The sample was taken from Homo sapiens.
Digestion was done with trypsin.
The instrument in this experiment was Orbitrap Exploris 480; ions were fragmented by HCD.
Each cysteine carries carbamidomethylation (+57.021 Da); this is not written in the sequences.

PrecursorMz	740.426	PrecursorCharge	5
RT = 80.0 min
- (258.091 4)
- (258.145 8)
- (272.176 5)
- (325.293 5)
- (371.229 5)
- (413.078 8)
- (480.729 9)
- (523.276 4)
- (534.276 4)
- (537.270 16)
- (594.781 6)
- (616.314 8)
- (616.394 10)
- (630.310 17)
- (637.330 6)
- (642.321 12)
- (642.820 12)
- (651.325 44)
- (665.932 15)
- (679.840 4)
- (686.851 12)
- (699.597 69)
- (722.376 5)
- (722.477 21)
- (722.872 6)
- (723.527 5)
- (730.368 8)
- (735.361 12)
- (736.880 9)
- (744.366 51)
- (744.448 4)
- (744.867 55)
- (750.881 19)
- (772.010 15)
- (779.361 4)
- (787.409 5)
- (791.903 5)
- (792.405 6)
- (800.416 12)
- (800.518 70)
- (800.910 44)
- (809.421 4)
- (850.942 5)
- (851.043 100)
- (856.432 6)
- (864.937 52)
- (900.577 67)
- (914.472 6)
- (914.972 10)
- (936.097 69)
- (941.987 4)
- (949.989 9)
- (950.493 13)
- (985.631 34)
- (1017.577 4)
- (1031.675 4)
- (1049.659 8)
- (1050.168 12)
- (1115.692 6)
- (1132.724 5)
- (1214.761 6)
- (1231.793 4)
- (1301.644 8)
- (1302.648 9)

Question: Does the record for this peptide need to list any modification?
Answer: Nope.

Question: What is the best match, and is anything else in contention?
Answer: EVPCHRPSPGALWLQVAVTGVLVVTLLVVLYRR
ID confidence: high, 99%

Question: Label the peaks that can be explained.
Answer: 258.091 is internal PC, 258.145 is internal VTG, 371.229 is internal VAVT, 534.276 is b14³⁺, 594.781 is b11²⁺, 616.394 is y10²⁺, 642.321 is b12-H2O²⁺, 642.820 is b12-H2O²⁺ iso1, 651.325 is b12²⁺, 665.932 is y11²⁺, 722.477 is y12²⁺, 735.361 is b13-H2O²⁺, 744.366 is b13²⁺, 744.867 is b13²⁺ iso1, 772.010 is y13²⁺, 779.361 is b6, 791.903 is b14-H2O²⁺, 792.405 is b14-H2O²⁺ iso1, 800.518 is y14²⁺, 800.910 is b14²⁺, 851.043 is y15²⁺, 864.937 is b15²⁺, 900.577 is y16²⁺, 914.472 is b16²⁺, 914.972 is b16²⁺ iso1, 936.097 is y17²⁺, 949.989 is b17²⁺, 950.493 is b17²⁺ iso1, 985.631 is y18²⁺, 1031.675 is y8, 1049.659 is y19²⁺, 1050.168 is y19²⁺ iso1, 1115.692 is y9-NH3, 1132.724 is y9, 1214.761 is y10-NH3, 1231.793 is y10, 1301.644 is b12, 1302.648 is b12 iso1

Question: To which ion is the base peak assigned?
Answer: m/z 851.043, ion y15²⁺, the last 15 residues (TGVLVVTLLVVLYRR), charge 2+.